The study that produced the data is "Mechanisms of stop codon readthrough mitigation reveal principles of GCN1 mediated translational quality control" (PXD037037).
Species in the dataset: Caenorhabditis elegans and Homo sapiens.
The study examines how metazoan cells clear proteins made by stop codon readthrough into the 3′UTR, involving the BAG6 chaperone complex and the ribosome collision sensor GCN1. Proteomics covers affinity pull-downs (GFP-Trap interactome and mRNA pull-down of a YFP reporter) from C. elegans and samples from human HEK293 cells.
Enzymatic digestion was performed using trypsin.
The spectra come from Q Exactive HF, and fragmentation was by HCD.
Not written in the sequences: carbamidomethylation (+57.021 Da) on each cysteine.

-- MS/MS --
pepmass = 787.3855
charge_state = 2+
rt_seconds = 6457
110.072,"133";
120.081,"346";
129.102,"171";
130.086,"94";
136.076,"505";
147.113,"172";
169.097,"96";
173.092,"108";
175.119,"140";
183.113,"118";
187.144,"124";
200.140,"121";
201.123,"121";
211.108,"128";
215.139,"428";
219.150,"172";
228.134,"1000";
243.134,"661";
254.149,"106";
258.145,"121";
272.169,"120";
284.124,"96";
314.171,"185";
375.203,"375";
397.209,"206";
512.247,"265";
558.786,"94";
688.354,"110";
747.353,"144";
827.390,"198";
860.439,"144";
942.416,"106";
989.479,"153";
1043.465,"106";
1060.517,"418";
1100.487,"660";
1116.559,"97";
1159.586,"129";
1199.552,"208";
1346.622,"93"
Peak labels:
175.119  y1
512.247  y4
827.390  y7
942.416  y8
1043.465  y9
1100.487  y10
1199.552  y11
1346.622  y12
228.134  b2
375.203  b3
211.108  b2-NH3
200.140  a2
183.113  int. SI-H2O
201.123  int. SI
258.145  int. VGT
120.081  Imm-F
136.076  Imm-Y
Likeliest peptide: LNFVGTDSIDSYSR (90%)
Share of listed intensity explained: 53%; Backbone bonds with an ion: 8 of 13; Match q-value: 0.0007; Protein: Glucose-methanol-choline oxidoreductase N-terminal domain-containing protein (chdh-1, Q18429); Position in protein: 276-289; Organism: Caenorhabditis elegans; Residues whose order the peaks leave open: L1-N2, S8-D10, S11-S13
Another precursor seems to contribute: LEATVAEINDELEK, charge 2, m/z 787.40; its peaks: y1 147.113, b2 243.134, b3 314.171, y6 747.353, y7 860.439, y8 989.479, y9 1060.517, y10 1159.586